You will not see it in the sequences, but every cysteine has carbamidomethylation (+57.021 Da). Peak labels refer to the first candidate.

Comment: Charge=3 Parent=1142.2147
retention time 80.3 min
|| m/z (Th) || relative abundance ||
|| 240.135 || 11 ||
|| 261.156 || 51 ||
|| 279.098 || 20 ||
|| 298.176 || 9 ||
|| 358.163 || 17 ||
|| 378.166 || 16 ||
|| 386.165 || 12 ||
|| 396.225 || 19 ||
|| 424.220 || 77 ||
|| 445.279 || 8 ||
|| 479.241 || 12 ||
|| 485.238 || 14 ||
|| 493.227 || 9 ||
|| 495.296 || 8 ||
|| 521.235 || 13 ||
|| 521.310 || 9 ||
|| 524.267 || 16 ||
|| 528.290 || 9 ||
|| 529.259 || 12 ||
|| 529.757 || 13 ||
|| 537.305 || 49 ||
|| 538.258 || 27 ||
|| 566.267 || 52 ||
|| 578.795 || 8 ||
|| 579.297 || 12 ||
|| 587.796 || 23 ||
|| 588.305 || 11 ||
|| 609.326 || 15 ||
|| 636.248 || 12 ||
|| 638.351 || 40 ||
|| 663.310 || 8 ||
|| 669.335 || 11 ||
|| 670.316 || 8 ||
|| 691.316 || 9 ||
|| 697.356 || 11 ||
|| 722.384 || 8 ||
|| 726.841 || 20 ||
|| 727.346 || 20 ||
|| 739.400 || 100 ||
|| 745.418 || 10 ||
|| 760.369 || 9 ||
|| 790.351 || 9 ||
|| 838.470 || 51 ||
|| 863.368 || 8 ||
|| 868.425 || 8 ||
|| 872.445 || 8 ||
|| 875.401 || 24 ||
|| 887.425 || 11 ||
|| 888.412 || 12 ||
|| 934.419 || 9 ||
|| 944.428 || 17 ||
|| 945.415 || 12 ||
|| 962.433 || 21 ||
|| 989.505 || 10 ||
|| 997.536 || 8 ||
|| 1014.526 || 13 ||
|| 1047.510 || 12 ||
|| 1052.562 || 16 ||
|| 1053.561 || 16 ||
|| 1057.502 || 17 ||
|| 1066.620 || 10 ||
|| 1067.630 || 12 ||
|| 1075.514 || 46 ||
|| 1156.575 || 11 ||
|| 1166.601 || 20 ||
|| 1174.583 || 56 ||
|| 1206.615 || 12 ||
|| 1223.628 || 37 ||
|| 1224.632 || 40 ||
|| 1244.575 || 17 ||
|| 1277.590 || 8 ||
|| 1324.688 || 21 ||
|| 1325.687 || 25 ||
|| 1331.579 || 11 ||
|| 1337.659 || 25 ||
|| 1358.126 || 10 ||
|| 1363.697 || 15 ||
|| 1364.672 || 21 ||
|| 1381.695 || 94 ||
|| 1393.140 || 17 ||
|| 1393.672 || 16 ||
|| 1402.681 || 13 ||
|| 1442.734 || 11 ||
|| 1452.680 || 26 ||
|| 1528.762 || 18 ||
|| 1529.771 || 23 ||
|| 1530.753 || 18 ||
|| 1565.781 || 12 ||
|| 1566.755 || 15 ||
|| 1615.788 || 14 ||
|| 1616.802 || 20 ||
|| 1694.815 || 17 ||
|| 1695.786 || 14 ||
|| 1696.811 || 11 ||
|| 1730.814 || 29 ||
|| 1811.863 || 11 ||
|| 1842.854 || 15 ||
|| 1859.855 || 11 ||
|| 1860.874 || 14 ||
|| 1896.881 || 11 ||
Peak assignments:
- y2, 261.156
- y3, 424.220
- y4, 537.305
- y5, 638.351
- y6, 739.400
- y7, 838.470
- y9, 1052.562
- y10, 1166.601
- y11, 1223.628
- y12, 1324.688
- y13, 1381.695
- y14, 1528.762
- y15, 1615.788
- y16, 1730.814
- y17, 1859.855
- b5, 479.241
- b6, 566.267
- b7, 663.310
- b8, 760.369
- b9, 875.401
- b10, 962.433
- b11, 1075.514
- b11^2+, 538.258
- b12, 1174.583
- b12^2+, 587.796
- b13, 1337.659
- b13^2+, 669.335
- b14, 1452.680
- b14^2+, 726.841
- b15, 1565.781
- b16, 1694.815
- b18, 1896.881
- y6-NH3, 722.384
- y11-NH3, 1206.615
- y13-H2O, 1363.697
- y13-NH3, 1364.672
- y17-NH3, 1842.854
- b10-H2O, 944.428
- b10-NH3, 945.415
- b11-H2O, 1057.502
- b11-H2O^2+, 529.259
- b11-NH3^2+, 529.757
- b12-H2O, 1156.575
- b12-H2O^2+, 578.795
- int. YD, 279.098
- int. DLE, 358.163
- int. VYD, 378.166
- int. GNDV, 386.165
- int. PPDSLV, 609.326
- b14^2+ iso1, 727.346
- y9 iso1, 1053.561
- y11 iso1, 1224.632
- y12 iso1, 1325.687
- y14 iso1, 1529.771
- y15 iso1, 1616.802
- y17 iso1, 1860.874
Sequence: GQGVHSPPDSLVYDLEDSFGTGNDVVTTLYNK [99%]
Modifications: none | Mass error: +3.4 ppm | Intensity explained: 74% | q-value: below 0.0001 | Measured neutral mass: 3423.622 Da | Order not fixed by the main ion series: G1-H5, D24-V25, N31-K32

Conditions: Proteins were proteolysed with trypsin. The technique used to fragment the peptides was HCD.